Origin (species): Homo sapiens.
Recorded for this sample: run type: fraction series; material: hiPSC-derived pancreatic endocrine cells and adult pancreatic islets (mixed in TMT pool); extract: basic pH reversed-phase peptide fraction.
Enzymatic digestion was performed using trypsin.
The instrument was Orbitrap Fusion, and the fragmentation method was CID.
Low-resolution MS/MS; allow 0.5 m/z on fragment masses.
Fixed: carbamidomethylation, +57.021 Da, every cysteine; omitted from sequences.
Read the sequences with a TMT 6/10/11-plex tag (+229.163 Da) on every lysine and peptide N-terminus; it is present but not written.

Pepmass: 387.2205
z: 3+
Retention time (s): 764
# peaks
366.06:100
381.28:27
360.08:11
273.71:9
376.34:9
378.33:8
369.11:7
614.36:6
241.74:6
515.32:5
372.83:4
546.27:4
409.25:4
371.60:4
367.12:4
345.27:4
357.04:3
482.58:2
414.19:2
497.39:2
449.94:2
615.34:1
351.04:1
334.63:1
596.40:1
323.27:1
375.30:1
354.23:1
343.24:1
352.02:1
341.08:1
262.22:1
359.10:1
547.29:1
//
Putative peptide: LATVHM[Oxidation]SR
Assignment confidence: very high
Other possibilities: -
Modifications: oxidation on M6 | Elemental formula: C46[13C]4H87N14[15N]O14S | Mass error: +1.3 ppm | Matched intensity: 26% | Bonds covered: 3 of 7 | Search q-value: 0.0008 | Species: Homo sapiens | Observed mass: 1158.640 Da | Residues the ladder does not order: L1-T3, M6-R8
Interpreted peaks:
m/z 273.71: y_4²⁺
m/z 376.34: b_5²⁺
m/z 381.28: parent-H2O³⁺
m/z 515.32: b_3
m/z 546.27: y_4
m/z 547.29: y_4 13C
m/z 614.36: b_4
m/z 615.34: b_4 13C